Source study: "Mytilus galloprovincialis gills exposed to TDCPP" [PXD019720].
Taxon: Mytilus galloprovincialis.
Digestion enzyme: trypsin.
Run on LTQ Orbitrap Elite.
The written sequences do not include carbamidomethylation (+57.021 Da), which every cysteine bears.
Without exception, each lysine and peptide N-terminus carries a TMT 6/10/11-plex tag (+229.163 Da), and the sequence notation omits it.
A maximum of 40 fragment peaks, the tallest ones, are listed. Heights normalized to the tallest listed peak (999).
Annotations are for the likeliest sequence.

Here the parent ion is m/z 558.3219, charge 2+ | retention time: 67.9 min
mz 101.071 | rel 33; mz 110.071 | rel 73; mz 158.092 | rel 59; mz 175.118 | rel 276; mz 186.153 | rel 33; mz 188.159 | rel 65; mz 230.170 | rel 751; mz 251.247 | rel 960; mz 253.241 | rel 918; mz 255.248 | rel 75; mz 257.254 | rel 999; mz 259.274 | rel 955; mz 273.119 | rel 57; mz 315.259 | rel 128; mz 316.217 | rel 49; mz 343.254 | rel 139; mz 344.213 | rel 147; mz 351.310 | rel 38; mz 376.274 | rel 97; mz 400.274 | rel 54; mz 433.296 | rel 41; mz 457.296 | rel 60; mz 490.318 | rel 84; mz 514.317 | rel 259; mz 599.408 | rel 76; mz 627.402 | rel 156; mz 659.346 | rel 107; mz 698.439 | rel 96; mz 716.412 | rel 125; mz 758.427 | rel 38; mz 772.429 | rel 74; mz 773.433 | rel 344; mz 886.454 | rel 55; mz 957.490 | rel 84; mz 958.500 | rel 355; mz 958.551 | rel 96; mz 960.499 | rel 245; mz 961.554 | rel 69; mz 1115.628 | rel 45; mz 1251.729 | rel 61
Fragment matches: 175.118 = y1; 659.346 = y6; 772.429 = y7; 344.213 = b1; 457.296 = b2; 514.317 = b3; 627.402 = b4; 698.439 = b5; 158.092 = y1-17; 273.119 = y2-17; 316.217 = a1; 599.408 = a4; 1115.628 = p; 101.071 = Q immonium; 230.170 = tag ion
Rank 1: NLGIAQDR - firm
Mods: only the fixed ones
Precursor error: -0.5 ppm
Cleavages seen: 6 of 7
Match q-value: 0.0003
Residues the ladder does not order: Q6-D7